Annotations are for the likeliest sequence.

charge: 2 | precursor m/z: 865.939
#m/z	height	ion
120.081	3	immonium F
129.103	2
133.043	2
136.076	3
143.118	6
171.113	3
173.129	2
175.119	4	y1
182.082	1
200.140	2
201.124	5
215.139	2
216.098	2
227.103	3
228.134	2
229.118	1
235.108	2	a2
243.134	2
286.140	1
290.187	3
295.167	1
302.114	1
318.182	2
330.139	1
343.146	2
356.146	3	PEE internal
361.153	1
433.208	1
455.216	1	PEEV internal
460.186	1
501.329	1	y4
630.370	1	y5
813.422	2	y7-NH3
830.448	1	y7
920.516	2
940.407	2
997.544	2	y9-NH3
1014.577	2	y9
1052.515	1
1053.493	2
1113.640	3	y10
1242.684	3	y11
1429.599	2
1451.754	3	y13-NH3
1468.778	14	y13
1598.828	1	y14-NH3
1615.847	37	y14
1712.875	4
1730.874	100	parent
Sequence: DFPEEVAIAEELGRR, 99%
Theoretical neutral mass: 1729.8635 Da
Intensity explained: 74%
Bond coverage: 9 of 14
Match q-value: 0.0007
Protein: Pro-glucagon (Gcg, P55095)
Position in protein: 131-145
Order taken from the database: P3-E4, A7-I8, A9-E10, L12-R14

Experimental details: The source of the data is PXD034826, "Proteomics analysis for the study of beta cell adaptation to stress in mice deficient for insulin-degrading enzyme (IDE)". The sample is from Mus musculus. Digest: trypsin. Data were collected on timsTOF. Fragment peaks have been charge-reduced to 1+ wherever their charge could be determined.